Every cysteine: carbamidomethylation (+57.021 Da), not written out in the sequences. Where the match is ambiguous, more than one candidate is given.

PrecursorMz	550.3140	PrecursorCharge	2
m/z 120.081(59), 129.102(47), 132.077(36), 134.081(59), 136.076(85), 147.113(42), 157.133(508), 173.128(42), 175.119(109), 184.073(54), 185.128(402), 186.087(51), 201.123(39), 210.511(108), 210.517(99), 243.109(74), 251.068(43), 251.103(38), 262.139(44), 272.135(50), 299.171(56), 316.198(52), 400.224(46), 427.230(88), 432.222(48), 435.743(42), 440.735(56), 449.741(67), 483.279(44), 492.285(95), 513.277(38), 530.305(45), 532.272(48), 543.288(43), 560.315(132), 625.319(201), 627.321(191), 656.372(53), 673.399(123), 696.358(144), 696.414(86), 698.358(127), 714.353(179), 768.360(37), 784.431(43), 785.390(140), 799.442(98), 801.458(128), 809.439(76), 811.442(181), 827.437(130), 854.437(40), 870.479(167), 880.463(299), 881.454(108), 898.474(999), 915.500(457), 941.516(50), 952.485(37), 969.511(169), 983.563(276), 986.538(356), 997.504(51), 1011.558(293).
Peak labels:
a2	157.13
int SI-CO	173.13
b2	185.13
int AN	186.09
int SI	201.12
int NQ	243.11
b3	299.17
b4	427.23
b8-NH3^2	440.74
y8-NH3^2	449.74
y5-NH3	543.29
y5	560.32
y6-NH3	656.37
y6	673.40
b6	696.41
y7-NH3	784.43
y7	801.46
b8-NH3	880.46
y8-NH3	898.47
y8	915.50
y9-NH3	969.51
y9	986.54
What it could be:
* IANQIRNSIA (almost certain)
Modified residues: none; Chemical formula: C46H82N16O15; Calculated monoisotopic mass: 1098.6146 Da; Precursor mass error: -1.0 ppm; Intensity explained: 53%; Bonds covered: 6 of 9; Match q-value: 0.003; Order not fixed by the main ion series: N7-A10

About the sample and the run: A palaeoproteomic workflow was tested on laboratory paint reconstructions (mock-ups with egg or animal glue binders and various pigments, sampled as large and small samples) and then applied to micro-samples from a 15th-century panel painting to identify proteinaceous binders and their species of origin. This run is the large sample from paint mock-up C. Recorded for this sample: material: paint reconstruction (mock-up). Proteolysis was carried out with trypsin. How were the ions fragmented? By HCD.